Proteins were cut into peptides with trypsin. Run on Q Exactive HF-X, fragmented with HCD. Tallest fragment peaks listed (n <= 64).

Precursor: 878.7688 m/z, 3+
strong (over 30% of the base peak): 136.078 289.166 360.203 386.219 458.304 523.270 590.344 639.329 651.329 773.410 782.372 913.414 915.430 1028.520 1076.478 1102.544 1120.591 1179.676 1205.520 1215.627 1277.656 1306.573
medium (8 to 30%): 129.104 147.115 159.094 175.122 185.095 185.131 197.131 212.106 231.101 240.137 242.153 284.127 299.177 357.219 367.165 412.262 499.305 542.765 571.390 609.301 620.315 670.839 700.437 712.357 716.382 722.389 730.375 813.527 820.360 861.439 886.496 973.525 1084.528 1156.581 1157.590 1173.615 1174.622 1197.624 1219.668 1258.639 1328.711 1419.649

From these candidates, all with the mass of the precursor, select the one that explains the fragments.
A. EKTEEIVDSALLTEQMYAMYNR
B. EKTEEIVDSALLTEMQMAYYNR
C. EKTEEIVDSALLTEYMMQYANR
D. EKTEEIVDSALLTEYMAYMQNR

The answer is EKTEEIVDSALLTEYMMQYANR, option C. b and y ions matched to peaks: 10 for A, 10 for B, 16 for C and 13 for D.

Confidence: 0.99
Peak labels: 782.372 -> y6; 1076.478 -> y8; 913.414 -> y7; 523.270 -> y4; 651.329 -> y5; 1306.573 -> y10; 360.203 -> y3; 289.166 -> y2; 1102.544 -> b10; 1205.520 -> y9; 1215.627 -> b11; 136.078 -> Imm-Y; 175.122 -> y1; 231.101 -> internal-TE; 730.375 -> b6; 240.137 -> b2-H2O; 1419.649 -> y11; 1084.528 -> b10-H2O; 861.439 -> b15 2+; 185.131 -> internal-AL; 1328.711 -> b12; 712.357 -> b6-H2O; 542.765 -> b10-H2O 2+; 1197.624 -> b11-H2O